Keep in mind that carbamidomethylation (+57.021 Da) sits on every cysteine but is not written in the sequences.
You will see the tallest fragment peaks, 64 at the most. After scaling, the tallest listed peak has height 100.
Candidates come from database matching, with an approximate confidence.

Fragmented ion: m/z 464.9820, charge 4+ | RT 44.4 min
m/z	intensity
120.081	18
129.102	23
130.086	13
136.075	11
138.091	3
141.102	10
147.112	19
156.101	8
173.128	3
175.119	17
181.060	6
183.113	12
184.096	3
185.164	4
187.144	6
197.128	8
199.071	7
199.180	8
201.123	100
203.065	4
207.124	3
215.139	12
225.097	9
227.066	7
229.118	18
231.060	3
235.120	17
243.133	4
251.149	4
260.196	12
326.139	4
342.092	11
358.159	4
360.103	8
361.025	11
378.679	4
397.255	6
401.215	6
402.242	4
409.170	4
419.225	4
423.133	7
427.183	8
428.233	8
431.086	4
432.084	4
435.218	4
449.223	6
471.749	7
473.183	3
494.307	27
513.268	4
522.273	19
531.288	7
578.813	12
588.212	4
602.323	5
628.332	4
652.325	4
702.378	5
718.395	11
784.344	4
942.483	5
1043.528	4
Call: DLEDDIITSHSHPHIK, secure, 99%
PTMs: none
Elemental formula: C80H125N23O28
Error: -4.1 ppm
Explained intensity: 65%
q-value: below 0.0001
Observed mass: 1855.899 Da
Order taken from the database: D1-L2, S11-H12
Annotated peaks: 129.10 y1-H2O, 130.09 y1-NH3, 147.11 y1, 187.14 int(IT-CO), 197.13 int(IT-H2O), 201.12 a2, 203.07 int(DD-CO), 207.12 int(HP-CO), 215.14 int(IT), 225.10 int(SH), 229.12 b2, 231.06 int(DD), 235.12 int(HP), 243.13 int(LE), 251.15 int(HI), 260.20 y2, 342.09 int(EDD-H2O), 358.16 b3, 360.10 int(EDD), 397.26 y3, 419.23 y7-H2O^2+, 428.23 y7^2+, 471.75 y8^2+, 473.18 b4, 494.31 y4, 513.27 y9-H2O^2+, 522.27 y9^2+, 578.81 y10^2+, 588.21 b5, 718.40 y6, 942.48 y8, 1043.53 y9

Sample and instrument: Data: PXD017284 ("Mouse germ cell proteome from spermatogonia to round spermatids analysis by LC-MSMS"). The material is from Mus musculus. Digest: trypsin. Measured on Q Exactive HF (HCD).